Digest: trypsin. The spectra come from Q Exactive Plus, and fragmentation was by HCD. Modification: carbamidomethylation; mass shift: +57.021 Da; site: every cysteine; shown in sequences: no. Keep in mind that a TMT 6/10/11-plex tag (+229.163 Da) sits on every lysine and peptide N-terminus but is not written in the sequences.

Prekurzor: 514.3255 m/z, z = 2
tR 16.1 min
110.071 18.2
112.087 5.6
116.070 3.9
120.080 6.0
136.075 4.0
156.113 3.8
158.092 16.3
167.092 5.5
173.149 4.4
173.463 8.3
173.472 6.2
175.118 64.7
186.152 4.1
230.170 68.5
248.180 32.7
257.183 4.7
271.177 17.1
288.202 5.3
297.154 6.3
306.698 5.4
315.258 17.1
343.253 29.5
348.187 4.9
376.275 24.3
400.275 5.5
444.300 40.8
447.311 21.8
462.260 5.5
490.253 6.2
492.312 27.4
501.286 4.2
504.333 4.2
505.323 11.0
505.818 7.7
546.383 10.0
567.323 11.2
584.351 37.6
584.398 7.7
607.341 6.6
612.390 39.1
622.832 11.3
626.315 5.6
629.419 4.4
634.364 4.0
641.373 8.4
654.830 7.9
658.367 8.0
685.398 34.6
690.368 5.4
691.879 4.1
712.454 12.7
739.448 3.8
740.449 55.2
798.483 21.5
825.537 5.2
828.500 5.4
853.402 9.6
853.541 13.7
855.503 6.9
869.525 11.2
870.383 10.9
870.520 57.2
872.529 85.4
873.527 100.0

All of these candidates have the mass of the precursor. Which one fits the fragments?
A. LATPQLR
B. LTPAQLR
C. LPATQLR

Answer: B (LTPAQLR).

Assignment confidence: probable
Labelled peaks:
R-17 immonium 112.087
y1-17 158.092
y1 175.118
intact tag 230.170
y2-17 271.177
y2 288.202
internal PAQ 297.154
a1 315.258
b1 343.253
b2 444.300
prec-18^2 505.323
prec-17^2 505.818
y5-17 567.323
y5 584.351
a4 584.398
b4 612.390
y6 685.398
a5 712.454
b5 740.449
a6 825.537
b6 853.541